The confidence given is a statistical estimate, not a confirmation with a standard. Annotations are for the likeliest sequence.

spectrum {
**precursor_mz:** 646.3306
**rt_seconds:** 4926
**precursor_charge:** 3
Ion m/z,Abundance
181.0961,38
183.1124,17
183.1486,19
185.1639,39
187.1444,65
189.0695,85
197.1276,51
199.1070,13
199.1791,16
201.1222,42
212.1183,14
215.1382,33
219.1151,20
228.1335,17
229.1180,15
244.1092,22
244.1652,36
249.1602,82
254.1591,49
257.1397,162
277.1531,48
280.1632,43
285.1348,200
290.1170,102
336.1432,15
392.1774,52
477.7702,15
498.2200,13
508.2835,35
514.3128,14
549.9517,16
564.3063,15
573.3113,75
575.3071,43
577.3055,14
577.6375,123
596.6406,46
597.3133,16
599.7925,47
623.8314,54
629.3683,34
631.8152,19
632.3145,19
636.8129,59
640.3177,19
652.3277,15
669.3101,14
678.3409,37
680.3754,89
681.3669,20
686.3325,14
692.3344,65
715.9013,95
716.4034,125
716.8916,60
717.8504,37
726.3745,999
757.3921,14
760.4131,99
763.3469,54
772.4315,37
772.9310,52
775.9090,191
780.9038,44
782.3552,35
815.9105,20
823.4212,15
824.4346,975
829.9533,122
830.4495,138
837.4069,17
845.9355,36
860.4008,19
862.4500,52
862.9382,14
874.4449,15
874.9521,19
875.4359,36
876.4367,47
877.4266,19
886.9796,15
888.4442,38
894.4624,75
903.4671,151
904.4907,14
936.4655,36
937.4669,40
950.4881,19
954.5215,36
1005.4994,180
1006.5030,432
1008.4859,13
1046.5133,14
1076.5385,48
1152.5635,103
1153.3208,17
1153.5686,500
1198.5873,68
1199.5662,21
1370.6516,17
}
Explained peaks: 629.37 [y6] | 760.41 [y7 +M] | 875.44 [y8 +D] | 1198.59 [y11 +PPQ[Deamidated]] | 599.79 [y11 2+] | 726.37 [y13 2+ +PR] | 775.91 [y14 2+ +V] | 824.43 [y15 2+ +P] | 874.95 [y16 2+ +T] | 903.47 [y17 2+ +G] | 189.07 [b2 +MG] | 290.12 [b3 +T] | 894.46 [y17-H2O 2+] | 640.32 [precursor-H2O 3+] | 577.31 [int PRPPQ[Deamidated]] | 692.33 [int PRPPQ[Deamidated]D]
Candidate peptides: {"MGTPVPRPPQ[Deamidated]DMGQIGVR": "very high"}
Formula: C82H137N25O25S2; Calculated monoisotopic mass: 1935.9659 Da; Bond coverage: 9 of 17; From protein: Splicing factor 3B subunit 2 (SF3B2, Q13435); Protein positions: 199-216; Order taken from the database: P6-R7, P8-Q10, G13-R18

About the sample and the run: The sample originates from Homo sapiens. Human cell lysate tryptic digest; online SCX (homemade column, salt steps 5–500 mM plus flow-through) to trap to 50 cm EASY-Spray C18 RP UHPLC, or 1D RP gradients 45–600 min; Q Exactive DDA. Recorded for this sample: run type: fraction series; material: cell lysate tryptic digest; method: 2D SCX-RP UHPLC-MS/MS, long gradients; fraction: SCX 100 mM salt step. Proteolytic enzyme: trypsin. Spectra were acquired by HCD fragmentation.